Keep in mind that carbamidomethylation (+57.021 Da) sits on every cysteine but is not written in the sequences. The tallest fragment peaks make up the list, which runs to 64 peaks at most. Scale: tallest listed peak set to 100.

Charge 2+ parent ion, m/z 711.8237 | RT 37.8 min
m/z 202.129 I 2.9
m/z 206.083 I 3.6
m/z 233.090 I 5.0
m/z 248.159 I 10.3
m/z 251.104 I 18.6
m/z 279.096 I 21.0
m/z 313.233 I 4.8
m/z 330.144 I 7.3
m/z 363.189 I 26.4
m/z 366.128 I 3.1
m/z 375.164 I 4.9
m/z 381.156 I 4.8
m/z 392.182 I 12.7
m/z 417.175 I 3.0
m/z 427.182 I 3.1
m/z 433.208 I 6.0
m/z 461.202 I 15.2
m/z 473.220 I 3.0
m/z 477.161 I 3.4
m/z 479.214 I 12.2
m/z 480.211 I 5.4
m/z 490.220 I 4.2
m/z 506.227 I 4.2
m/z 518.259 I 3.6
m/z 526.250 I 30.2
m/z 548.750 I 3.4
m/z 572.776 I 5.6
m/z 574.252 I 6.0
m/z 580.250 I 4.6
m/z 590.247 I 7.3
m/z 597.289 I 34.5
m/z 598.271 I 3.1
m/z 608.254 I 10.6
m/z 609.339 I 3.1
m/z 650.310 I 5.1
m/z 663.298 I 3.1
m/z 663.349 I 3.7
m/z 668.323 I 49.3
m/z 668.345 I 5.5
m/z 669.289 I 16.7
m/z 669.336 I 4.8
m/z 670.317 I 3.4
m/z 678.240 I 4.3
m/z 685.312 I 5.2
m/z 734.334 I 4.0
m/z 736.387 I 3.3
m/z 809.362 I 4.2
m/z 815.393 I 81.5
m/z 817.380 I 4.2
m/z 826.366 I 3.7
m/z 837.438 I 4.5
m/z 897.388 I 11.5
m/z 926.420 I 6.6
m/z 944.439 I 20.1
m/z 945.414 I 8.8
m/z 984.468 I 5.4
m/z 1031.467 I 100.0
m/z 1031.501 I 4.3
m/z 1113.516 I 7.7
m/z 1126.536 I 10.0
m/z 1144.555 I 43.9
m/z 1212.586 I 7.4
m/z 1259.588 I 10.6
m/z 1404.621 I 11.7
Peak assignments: y2 at 248.159, a2 at 251.104, b2 at 279.096, y3 at 363.189, b3 at 392.182, b4-H2O at 461.202, b4 at 479.214, y4 at 526.250, y10^2 at 572.776, y5-NH3 at 580.250, b5-H2O at 590.247, y5 at 597.289, b5 at 608.254, y6-H2O at 650.310, y6 at 668.323, y7 at 815.393, b7 at 826.366, b8 at 897.388, y8-H2O at 926.420, y8 at 944.439, y9 at 1031.467, y10-H2O at 1126.536, y10 at 1144.555, y11 at 1259.588
Proposed peptide: YDLSEFAAYDTK (prob. 0.99)
Mass error: -1.6 ppm | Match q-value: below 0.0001 | Protein match: Outer membrane protein assembly factor BamA (bamA, A0A0H3C9L0) | Protein positions: 509-520 | Taxon: Caulobacter vibrioides | Measured neutral mass: 1421.633 Da | Order not shown by the fragments: T11-K12

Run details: Sample: Caulobacter vibrioides NA1000. Sample conditions: strain: NA1000; medium: PYE. Protease used: trypsin. What were the spectra measured on? timsTOF Pro.